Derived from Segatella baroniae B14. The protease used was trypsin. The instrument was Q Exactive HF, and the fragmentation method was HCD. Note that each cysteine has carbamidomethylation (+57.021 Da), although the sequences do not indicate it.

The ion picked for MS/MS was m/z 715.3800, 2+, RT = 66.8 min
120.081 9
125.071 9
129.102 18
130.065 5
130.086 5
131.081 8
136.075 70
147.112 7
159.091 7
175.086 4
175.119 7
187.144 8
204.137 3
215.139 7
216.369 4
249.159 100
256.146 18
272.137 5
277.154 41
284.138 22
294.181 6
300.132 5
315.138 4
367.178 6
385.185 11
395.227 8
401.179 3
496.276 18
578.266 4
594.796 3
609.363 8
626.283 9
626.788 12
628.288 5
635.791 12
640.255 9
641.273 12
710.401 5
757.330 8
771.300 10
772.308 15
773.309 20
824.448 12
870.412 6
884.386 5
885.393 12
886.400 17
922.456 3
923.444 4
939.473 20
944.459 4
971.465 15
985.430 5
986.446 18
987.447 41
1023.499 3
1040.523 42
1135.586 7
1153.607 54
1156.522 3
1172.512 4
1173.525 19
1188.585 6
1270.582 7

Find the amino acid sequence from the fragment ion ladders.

Precursor (2+) at m/z 715.3800: neutral mass 1428.745 Da.

Series: y; read from: C-terminus; start: water plus a proton (19.018):
y1 147.112: +128.094 = K
y2 294.181: +147.069 = F
y3 395.227: +101.046 = T
y4 496.276: +101.049 = T
y5 609.363: +113.087 = L/I
y6 710.401: +101.038 = T
y7 824.448: +114.047 = N
y8 939.473: +115.025 = D
y9 1040.523: +101.050 = T
y10 1153.607: +113.084 = L/I
Remainder from the last y ion to MH+: 276.15 = maybe L/I + Y; order not shown

Sequence with mass gaps: [gap 276.15]LTDNTLTTFK. L stands for leucine or isoleucine, which have the same mass.

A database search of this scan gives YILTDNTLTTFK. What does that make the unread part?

276.15 Da is YI, whose residues add up to 276.147.
Peptide mass: 1428.750 Da (calculated).

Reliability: 0.99
Annotated peaks: 249.159 -> a2; 136.075 -> imm Y; 1153.607 -> y10; 1040.523 -> y9; 277.154 -> b2; 939.473 -> y8; 129.102 -> y1-H2O; 496.276 -> y4; 824.448 -> y7; 120.081 -> imm F; 609.363 -> y5; 395.227 -> y3; 187.144 -> int LT-CO; 147.112 -> y1; 1135.586 -> y10-H2O; 215.139 -> int LT; 294.181 -> y2; 130.086 -> y1-NH3; 710.401 -> y6; 1023.499 -> y9-NH3; 922.456 -> y8-NH3